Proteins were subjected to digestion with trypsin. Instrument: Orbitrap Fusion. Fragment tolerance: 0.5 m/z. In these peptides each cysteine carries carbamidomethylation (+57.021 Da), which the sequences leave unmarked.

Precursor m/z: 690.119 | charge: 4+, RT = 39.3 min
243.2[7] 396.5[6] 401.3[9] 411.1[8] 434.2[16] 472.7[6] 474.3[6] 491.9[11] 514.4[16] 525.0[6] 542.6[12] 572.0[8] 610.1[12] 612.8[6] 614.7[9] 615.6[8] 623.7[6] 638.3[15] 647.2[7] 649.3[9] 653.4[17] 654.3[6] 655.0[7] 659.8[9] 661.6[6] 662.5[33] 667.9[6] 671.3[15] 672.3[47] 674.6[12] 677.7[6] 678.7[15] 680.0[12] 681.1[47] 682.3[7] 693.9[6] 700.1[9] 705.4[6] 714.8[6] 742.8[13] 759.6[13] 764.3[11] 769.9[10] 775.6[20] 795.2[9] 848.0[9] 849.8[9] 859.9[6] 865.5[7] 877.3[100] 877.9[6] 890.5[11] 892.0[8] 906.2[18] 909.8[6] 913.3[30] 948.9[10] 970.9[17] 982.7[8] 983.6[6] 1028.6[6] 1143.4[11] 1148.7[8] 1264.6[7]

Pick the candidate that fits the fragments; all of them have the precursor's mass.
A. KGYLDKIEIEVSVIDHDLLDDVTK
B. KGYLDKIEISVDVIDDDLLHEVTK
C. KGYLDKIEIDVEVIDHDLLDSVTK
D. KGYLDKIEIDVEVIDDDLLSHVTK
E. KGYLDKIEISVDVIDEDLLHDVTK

Which one? C, KGYLDKIEIDVEVIDHDLLDSVTK. b and y ion matches: 9 for A, 14 for B, 20 for C, 16 for D and 14 for E.

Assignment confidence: confident, 99%
Annotated peaks: y23^3+ = 877.3, y6 = 662.5, y7 = 775.6, y16^2+ = 906.2, y17^2+ = 970.9, y9^2+ = 514.4, y4 = 434.2, b11^2+ = 638.3, y13^2+ = 742.8, y8 = 890.5, y15^2+ = 849.8, y20^2+ = 1148.7, b6 = 705.4, b8^2+ = 474.3